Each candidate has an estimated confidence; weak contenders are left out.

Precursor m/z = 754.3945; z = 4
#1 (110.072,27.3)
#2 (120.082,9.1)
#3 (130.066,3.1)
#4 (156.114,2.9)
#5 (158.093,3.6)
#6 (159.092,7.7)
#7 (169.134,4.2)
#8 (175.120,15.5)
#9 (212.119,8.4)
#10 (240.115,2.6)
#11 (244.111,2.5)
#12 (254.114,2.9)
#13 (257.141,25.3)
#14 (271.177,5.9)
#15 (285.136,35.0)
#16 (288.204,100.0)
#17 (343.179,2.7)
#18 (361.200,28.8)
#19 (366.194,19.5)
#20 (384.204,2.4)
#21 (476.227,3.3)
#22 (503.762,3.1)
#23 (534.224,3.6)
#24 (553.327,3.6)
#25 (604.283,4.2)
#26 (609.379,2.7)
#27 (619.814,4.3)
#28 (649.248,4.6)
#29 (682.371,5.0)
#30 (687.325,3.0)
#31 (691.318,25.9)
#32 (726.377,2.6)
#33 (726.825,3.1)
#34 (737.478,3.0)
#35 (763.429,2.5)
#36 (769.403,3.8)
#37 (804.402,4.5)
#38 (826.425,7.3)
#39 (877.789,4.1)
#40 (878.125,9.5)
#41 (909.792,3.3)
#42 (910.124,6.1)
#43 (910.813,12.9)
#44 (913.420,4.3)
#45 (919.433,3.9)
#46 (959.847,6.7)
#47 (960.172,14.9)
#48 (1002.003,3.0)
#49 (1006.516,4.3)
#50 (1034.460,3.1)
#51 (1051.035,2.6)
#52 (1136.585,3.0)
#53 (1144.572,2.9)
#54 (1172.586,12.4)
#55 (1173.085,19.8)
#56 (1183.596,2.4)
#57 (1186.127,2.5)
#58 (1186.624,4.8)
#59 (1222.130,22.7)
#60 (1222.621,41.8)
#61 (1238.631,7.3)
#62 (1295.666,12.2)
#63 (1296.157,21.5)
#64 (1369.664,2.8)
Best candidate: HFVGWVWYEREVILPERWTQDLR
Confidence: 90%
Mods: none
Error: +4.6 ppm
Intensity explained: 49%
Source protein: Beta-glucuronidase (GUSB, P08236)
Protein positions: 94-116
Protein's organism: Homo sapiens
Residues the ladder does not order: H1-F2, G4-V6, W7-E11, V12-D21
Peak identities:
mz,ion
110.072,immonium H
120.082,immonium F
158.093,y1-NH3
159.092,immonium W
175.120,y1
244.111,internal-GW
257.141,a2
271.177,y2-NH3
285.136,b2
288.204,y2
343.179,internal-VGW
366.194,b3-H2O
384.204,b3
726.377,b6
763.429,y12^2
877.789,y20^3
878.125,y20^3 M+1
909.792,b21^3
910.124,b21^3 M+1
910.813,y21^3
1136.585,y17-NH3^2
1183.596,y9-NH3
1186.127,y18-NH3^2
1186.624,y18-NH3^2 M+1

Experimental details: Sampled organism(s): Homo sapiens. The protein sample was treated with trypsin for digestion. Precursors were fragmented using HCD.